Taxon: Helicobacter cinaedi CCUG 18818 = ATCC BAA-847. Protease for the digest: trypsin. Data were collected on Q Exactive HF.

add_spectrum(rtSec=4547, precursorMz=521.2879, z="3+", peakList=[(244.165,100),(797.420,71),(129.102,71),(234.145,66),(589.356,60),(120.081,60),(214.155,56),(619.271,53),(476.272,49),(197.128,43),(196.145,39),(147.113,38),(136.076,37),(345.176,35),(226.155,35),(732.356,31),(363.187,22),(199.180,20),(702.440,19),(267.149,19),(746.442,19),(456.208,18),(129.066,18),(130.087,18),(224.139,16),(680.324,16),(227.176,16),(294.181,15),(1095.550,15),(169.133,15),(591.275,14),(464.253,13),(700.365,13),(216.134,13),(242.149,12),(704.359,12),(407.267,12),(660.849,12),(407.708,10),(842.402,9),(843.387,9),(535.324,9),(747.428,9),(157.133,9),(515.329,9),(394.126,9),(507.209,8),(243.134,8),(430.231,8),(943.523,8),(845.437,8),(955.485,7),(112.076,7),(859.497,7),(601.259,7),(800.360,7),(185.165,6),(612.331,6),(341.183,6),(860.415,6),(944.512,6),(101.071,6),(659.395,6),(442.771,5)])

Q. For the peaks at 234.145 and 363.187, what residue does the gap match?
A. Peak-to-peak difference 129.042; matches glutamate (E), residue mass 129.043.

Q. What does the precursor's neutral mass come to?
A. The neutral mass is 1560.842 Da, from (m/z − 1.00728) × 3.

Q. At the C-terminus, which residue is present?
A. Lysine, symbol K.

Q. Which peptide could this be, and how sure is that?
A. QIPKDDYIILESK, probability 0.99

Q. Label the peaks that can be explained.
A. 101.071: a1, 129.102: y1-H2O, 130.087: y1-NH3, 136.076: immonium Y, 147.113: y1, 214.155: a2, 216.134: y2-H2O, 224.139: b2-H2O, 234.145: y2, 242.149: b2, 341.183: int(PKD), 345.176: y3-H2O, 363.187: y3, 394.126: int(DDY), 456.208: int(PKDD), 476.272: y4, 507.209: int(DDYI), 589.356: y5, 612.331: y10 2+, 619.271: int(PKDDY), 660.849: y11 2+, 680.324: b6-NH3, 702.440: y6, 732.356: int(PKDDYI), 842.402: b7-H2O, 843.387: b7-NH3, 860.415: b7, 955.485: b8-H2O, 1095.550: y9

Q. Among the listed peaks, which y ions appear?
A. y1, y2, y3, y4, y5, y6, y9, y10 and y11.

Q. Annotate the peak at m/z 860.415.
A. The m/z 860.415 peak is b7, meaning the first 7 residues (QIPKDDY), charge 1+.